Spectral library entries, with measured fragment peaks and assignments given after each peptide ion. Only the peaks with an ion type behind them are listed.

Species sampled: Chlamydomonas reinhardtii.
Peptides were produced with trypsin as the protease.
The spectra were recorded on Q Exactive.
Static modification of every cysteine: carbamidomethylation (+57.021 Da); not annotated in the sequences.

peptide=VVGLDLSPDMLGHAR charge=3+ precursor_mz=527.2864
399.223 18 internal-GLDL
440.236 30 y4
521.612 12 p-NH3^3+
553.318 35 y5
684.377 13 b7
691.344 90 y13^2+
799.381 15 y7
896.427 16 y8
896.458 9 b9
983.479 100 y9
Reliability: probable